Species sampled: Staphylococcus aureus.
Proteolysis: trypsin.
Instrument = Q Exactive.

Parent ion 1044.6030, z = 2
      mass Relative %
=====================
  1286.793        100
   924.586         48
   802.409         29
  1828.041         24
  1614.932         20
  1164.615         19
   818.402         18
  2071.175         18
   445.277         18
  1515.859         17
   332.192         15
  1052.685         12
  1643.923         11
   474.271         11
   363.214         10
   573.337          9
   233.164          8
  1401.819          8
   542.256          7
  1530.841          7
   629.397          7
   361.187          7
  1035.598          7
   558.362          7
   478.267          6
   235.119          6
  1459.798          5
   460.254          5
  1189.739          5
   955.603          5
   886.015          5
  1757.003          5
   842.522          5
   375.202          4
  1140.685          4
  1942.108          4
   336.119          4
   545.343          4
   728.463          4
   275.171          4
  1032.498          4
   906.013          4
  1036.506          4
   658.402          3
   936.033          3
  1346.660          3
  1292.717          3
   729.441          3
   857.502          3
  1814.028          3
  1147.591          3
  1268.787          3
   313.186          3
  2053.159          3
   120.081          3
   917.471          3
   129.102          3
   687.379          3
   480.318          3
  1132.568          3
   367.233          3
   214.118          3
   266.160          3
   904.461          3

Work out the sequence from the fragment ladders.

Since the precursor at m/z 1044.6030 has charge 2+, its neutral mass is 2087.191 Da.

y series (read from the C-terminus; start 19.018, water plus a proton):
y(n) 275.171: +256.153 = perhaps K + Q (order unknown)
y(n) 332.192: +57.021 = G
y(n) 445.277: +113.085 = L/I
y(n) 558.362: +113.085 = L/I
y(n) 629.397: +71.035 = A
y(n) 728.463: +99.066 = V
y(n) 924.586: +196.123 = perhaps P + V (order unknown)
y(n) 1052.685: +128.099 = K
y(n) 1189.739: +137.054 = H
y(n) 1286.793: +97.054 = P
y(n) 1401.819: +115.026 = D
y(n) 1515.859: +114.040 = N
y(n) 1614.932: +99.073 = V
y(n) 1828.041: +213.109 = perhaps G + R, or N + V (order unknown)
Gap between the last y ion and the whole peptide (MH+): 260.16 = perhaps F + L/I (order unknown)

We read the b series from the N-terminus, starting from a proton (1.007):
b(n) 375.202: +374.195 = an unassigned stretch
b(n) 474.271: +99.069 = V
b(n) 573.337: +99.066 = V
b(n) 687.379: +114.042 = N
b(n) 802.409: +115.030 = D
b(n) 1164.615: +362.206 = an unassigned stretch
b(n) 1459.798: +295.183 = an unassigned stretch
b(n) 1530.841: +71.043 = A
b(n) 1643.923: +113.082 = L/I
b(n) 1757.003: +113.080 = L/I
b(n) 1814.028: +57.025 = G
MH+ less water exceeds the last b ion by 256.16, corresponding to perhaps K + Q (order unknown)

Across the two ladders, b 375.202 to the complement of y 1828.041: 114.04 = tentatively N, or G + G

Result: <260.16><114.04>VVNDPHK<196.123>VALLG<256.153>, incomplete where a mass is shown. L = Leu or Ile.

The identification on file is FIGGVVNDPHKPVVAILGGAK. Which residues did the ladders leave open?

FI accounts for the 260.16 gap (calc. 260.152).
GG accounts for the 114.04 gap (calc. 114.043).
PV accounts for the 196.123 gap (calc. 196.121).
GAK accounts for the 256.153 gap (calc. 256.154).
Calculated mass 2087.189 Da; observed 2087.191 Da.

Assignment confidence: very high, 99%
Matched peaks:
immonium F 120.08
y1-H2O 129.10
internal-VN 214.12
a2 233.16
internal-PH 235.12
internal-HK 266.16
y3 275.17
internal-VVN 313.19
y4 332.19
internal-PHK 363.21
internal-PVVA 367.23
b4 375.20
y5 445.28
b5 474.27
internal-PVVAI 480.32
a6 545.34
y6 558.36
b6 573.34
y7 629.40
internal-PHKPVV 658.40
b7 687.38
y8 728.46
b8 802.41
y17²⁺ 857.50
y18²⁺ 886.02
y19-NH3²⁺ 906.01
y10 924.59
b19²⁺ 936.03
p-H2O²⁺ 1035.60
y11 1052.69
b11-NH3 1147.59
b11 1164.62
y12 1189.74
y13 1286.79
y14 1401.82
b14 1459.80
y15 1515.86
b15 1530.84
y16 1614.93
b16 1643.92
b17 1757.00
b18 1814.03
y19 1828.04
Looks chimeric with: GYDIEYSQVDVPDQPSFK/2 at m/z 1043.98, with b3 336.12, y4 478.27, y7 818.40, y8 917.47, y9 1032.50, y12 1346.66